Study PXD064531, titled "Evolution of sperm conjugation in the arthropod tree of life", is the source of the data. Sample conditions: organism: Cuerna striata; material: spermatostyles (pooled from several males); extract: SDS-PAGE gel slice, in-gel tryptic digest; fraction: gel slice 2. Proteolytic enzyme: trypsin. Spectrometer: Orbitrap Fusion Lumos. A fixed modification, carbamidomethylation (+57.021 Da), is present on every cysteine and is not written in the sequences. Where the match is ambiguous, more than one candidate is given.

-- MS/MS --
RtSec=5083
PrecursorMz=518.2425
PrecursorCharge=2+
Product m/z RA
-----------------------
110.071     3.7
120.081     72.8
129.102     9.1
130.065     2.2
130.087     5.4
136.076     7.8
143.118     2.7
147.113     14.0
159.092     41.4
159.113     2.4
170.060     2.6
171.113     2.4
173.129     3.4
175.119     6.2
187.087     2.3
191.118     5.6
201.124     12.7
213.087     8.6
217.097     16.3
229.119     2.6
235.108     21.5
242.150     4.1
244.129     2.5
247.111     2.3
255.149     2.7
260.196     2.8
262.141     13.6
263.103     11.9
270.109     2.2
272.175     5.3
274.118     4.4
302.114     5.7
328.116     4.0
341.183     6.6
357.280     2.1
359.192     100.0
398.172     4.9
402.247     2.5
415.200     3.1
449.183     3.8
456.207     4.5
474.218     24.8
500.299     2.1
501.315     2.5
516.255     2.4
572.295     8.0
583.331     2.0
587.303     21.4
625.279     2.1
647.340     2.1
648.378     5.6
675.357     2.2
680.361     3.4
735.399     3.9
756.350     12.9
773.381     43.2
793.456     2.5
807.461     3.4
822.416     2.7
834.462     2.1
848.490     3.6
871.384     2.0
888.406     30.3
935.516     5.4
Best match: FDWLDPDK 99%
PTMs: none | Chemical formula: C49H66N10O15 | Monoisotopic mass: 1034.4709 Da | Mass error: -0.4 ppm | Bonds covered: 7 of 7 | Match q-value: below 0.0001 | Measured neutral mass: 1034.470 Da | Stretches of unproven order: none
Peak annotations: 147.11 is y1; 262.14 is y2; 359.19 is y3; 474.22 is y4; 587.30 is y5; 773.38 is y6; 888.41 is y7; 263.10 is b2; 449.18 is b3; 129.10 is y1-H2O; 130.09 is y1-NH3; 244.13 is y2-H2O; 341.18 is y3-H2O; 456.21 is y4-H2O; 871.38 is y7-NH3; 235.11 is a2; 201.12 is LD-CO internal; 213.09 is DP internal; 229.12 is LD internal; 274.12 is DW-CO internal; 302.11 is DW internal; 328.12 is DPD internal; 415.20 is DWL internal; 120.08 is F immonium; 159.09 is W immonium